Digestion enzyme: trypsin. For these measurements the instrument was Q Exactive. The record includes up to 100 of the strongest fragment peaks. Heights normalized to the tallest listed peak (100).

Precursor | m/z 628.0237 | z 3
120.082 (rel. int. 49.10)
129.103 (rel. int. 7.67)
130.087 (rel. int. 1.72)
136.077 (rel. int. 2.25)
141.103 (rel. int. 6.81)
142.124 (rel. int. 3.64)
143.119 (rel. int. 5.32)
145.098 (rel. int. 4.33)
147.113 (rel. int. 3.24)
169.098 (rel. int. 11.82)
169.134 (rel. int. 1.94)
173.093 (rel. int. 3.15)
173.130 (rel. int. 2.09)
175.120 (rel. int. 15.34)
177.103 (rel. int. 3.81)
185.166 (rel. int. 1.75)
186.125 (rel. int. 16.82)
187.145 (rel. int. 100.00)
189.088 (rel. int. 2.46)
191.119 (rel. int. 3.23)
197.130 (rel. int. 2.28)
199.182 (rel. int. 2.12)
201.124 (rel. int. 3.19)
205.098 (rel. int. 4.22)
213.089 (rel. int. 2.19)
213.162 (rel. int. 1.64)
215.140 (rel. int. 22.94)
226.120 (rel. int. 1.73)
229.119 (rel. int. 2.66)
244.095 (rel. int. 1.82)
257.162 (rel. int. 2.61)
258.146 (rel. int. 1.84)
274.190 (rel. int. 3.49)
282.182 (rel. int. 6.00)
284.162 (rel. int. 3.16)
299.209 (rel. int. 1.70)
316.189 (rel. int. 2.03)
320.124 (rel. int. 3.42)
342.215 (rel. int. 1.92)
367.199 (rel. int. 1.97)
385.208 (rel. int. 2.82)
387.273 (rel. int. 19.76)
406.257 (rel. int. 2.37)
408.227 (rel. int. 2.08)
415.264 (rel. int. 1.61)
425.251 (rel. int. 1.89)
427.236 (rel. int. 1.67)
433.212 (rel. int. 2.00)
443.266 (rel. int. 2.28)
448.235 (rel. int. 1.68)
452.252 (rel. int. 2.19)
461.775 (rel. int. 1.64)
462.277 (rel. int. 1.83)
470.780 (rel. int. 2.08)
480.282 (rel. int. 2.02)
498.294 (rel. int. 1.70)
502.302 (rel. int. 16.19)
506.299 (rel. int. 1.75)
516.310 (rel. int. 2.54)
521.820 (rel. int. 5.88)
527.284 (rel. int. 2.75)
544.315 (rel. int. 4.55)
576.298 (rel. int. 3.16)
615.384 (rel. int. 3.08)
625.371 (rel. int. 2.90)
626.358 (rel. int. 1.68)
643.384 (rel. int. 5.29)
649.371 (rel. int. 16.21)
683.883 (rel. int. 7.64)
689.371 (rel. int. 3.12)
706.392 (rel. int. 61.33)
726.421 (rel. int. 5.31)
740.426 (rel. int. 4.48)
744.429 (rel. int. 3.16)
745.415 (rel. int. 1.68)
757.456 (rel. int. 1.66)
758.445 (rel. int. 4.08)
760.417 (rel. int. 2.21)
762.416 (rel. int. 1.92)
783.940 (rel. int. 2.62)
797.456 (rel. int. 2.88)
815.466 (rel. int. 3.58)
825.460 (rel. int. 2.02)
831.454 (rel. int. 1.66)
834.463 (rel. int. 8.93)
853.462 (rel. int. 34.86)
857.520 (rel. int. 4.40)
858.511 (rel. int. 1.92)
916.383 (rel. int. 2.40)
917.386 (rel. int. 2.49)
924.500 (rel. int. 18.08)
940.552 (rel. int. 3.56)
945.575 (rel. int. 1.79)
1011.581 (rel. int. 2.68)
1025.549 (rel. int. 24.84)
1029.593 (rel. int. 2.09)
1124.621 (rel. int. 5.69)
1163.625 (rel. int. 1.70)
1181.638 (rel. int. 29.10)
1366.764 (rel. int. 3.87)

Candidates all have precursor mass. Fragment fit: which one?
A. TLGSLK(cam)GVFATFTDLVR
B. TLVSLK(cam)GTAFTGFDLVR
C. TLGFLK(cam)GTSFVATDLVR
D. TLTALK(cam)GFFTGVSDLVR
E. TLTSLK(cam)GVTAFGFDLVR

E

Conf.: probable
Fragment ions:
187.145,a2
706.392,y6
120.082,Imm-F
853.462,y7
1181.638,y11
1025.549,y9
215.140,b2
387.273,y3
924.500,y8
649.371,y5
502.302,y4
175.120,y1
834.463,y15²⁺
683.883,y12²⁺
1124.621,y10
740.426,y13²⁺
857.520,b8
145.098,TA-CO internal
205.098,FG internal
758.445,b7
1366.764,y12
177.103,FG-CO internal
940.552,b9-H2O
274.190,y2
320.124,GFD internal
201.124,SL internal
173.093,TA internal
689.371,y6-NH3
385.208,b4-H2O
1011.581,b10-H2O
229.119,DL internal
783.940,y14²⁺
257.162,y2-NH3
516.310,b5
189.088,TS internal
443.266,SLK(cam)G internal
197.130,b2-H2O
173.130,SL-CO internal
1029.593,b10
470.780,b9-H2O²⁺
316.189,b3
825.460,y15-H2O²⁺
433.212,GFDL internal
342.215,K(cam)GV internal
258.146,GVT internal
506.299,b10-H2O²⁺
185.166,LV-CO internal
1163.625,y11-H2O
299.209,LK(cam) internal
498.294,b5-H2O
427.236,y7²⁺
213.162,LV internal